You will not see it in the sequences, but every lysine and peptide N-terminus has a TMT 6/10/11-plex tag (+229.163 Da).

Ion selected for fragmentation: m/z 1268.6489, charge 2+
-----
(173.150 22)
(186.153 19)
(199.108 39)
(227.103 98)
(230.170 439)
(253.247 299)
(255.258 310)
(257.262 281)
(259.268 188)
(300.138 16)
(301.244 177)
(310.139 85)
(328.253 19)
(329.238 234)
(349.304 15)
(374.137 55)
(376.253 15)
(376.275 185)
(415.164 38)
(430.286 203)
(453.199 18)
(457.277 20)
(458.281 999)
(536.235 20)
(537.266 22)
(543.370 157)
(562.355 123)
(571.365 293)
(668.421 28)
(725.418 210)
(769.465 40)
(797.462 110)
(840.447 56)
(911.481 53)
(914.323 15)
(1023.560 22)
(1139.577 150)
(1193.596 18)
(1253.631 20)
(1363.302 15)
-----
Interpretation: VEIPEPEM[Oxidation]INPMADYWK
P(correct): 99%
Mods: oxidation on M8 | Elemental formula: C110[13C]8H180N22[15N]2O33S2 | Theoretical neutral mass: 2535.2795 Da | Explained intensity: 73% | Protein match: Oil body-associated protein 2A (KIW84_015179, A0A9D5BQ22) | Precursor neutral mass: 2535.283 Da | Residues whose order the peaks leave open: P6-E7, M8-N10, P11-M12
Assignments: y1 (376.275), y2 (562.355), y3 (725.418), y4 (840.447), y5 (911.481), y7 (1139.577), b1 (329.238), b2 (458.281), b3 (571.365), b4 (668.421), b5 (797.462), b7 (1023.560), a1 (301.244), a2 (430.286), a3 (543.370), a5 (769.465), internal-PE-28 (199.108), internal-PE (227.103), internal-PMA (300.138), internal-PEM[Oxidation] (374.137), internal-PMAD (415.164), internal-PEPE (453.199), cleaved tag (230.170)

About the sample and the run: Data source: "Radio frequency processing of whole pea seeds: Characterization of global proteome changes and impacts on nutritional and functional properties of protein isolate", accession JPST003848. Sampled organism(s): Lathyrus oleraceus subsp. oleraceus. The proteins had been digested by trypsin. What were the spectra measured on? Q Exactive.